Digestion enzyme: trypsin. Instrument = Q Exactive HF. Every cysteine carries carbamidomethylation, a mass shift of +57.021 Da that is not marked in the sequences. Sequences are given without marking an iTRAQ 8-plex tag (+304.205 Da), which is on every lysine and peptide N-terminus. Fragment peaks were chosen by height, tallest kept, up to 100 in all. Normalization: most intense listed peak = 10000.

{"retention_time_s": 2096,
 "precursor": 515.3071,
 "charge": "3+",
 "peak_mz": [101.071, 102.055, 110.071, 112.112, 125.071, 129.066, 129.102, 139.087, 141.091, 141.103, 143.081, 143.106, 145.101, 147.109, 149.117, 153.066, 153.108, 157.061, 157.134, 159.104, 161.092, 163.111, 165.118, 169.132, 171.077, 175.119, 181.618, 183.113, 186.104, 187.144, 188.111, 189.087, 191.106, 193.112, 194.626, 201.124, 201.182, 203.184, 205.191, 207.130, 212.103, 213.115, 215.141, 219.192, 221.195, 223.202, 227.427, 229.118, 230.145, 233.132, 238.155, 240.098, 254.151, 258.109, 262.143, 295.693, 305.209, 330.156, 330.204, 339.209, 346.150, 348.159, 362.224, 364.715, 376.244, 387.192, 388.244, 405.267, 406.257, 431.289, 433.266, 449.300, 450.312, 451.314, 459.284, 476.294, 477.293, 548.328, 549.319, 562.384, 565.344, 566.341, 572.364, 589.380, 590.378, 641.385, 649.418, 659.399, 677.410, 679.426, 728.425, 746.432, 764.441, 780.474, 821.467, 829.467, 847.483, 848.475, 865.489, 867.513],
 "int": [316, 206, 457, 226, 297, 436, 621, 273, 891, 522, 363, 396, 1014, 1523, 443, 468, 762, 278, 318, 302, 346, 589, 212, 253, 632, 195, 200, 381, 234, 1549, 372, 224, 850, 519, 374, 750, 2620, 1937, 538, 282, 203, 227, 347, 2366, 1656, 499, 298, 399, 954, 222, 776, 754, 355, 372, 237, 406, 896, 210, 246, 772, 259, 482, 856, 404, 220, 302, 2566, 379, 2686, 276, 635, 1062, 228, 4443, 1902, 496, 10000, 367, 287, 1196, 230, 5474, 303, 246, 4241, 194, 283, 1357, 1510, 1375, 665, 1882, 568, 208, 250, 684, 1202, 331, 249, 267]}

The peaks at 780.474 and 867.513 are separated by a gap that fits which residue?
The two peaks differ by 87.039; this matches serine (S), residue mass 87.032.

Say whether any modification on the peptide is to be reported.
No modifications to list.

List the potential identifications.
TALSSTLDK, probability 99%

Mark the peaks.
161.09 [int. ST-CO]; 171.08 [int. ST-H2O]; 189.09 [int. ST]; 229.12 [int. LD]; 305.21 [cleaved tag]; 406.26 [b(1)]; 449.30 [a(2)]; 451.31 [y(1)]; 459.28 [b(2)-H2O]; 477.29 [b(2)]; 548.33 [y(2)-H2O]; 549.32 [y(2)-NH3]; 562.38 [a(3)]; 566.34 [y(2)]; 572.36 [b(3)-H2O]; 590.38 [b(3)]; 649.42 [a(4)]; 659.40 [b(4)-H2O]; 677.41 [b(4)]; 679.43 [y(3)]; 746.43 [b(5)-H2O]; 764.44 [b(5)]; 780.47 [y(4)]; 847.48 [b(6)-H2O]; 865.49 [b(6)]; 867.51 [y(5)]

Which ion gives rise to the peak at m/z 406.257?
The peak at m/z 406.257 is b(1): the first residue (T), charge 1+.

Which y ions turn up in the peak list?
y1, y2, y3, y4 and y5.